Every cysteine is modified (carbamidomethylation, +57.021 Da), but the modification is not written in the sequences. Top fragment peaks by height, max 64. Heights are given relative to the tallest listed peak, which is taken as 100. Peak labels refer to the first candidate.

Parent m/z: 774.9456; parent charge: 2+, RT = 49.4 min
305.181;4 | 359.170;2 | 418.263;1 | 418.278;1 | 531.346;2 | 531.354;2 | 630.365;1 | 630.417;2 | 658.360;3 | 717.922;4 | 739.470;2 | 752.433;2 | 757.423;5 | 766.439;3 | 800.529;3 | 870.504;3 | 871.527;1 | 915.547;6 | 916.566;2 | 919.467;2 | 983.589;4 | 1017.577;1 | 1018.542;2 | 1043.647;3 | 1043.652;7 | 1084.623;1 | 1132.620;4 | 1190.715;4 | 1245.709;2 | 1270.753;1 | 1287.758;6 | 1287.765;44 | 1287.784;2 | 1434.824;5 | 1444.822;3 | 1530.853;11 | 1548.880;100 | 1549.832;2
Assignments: 305.181 [y(3) +TGK]; 418.263 [y(4) +I]; 531.346 [y(5) +L]; 630.417 [y(6) +V]; 800.529 [y(8) +GI]; 915.547 [y(9) +D]; 1043.647 [y(10) +K]; 1190.715 [y(11) +F]; 1287.765 [y(12) +P]; 1434.824 [y(13) +F]; 717.922 [y(13)++]; 359.170 [b(3) +NFP]; 919.467 [b(8)]; 1018.542 [b(9) +V]; 1270.753 [y(12)-NH3]; 766.439 [prec-NH3++]; 1548.880 [prec]; 658.360 [internal PFKDGI]
Possible sequences:
- NFPFKDGIVLITGK | 99%
PTMs: none
Calculated mass: 1547.8712 Da
Mass error: +3.5 ppm
Explained intensity: 75%
Cleavages seen: 10 of 13
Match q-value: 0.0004
Neutral mass: 1547.877 Da
Cleavage: one end was not made by the enzyme
Residues whose order the peaks leave open: G7-I8, T12-K14

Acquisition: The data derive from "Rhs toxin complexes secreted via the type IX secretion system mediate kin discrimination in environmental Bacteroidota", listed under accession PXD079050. Sample: Chryseobacterium nematophagum. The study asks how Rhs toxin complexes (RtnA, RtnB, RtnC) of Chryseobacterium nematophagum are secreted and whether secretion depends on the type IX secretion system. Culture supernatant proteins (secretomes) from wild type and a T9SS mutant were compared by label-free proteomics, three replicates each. The proteins were cleaved with trypsin. Measurements were performed with timsTOF HT as the instrument.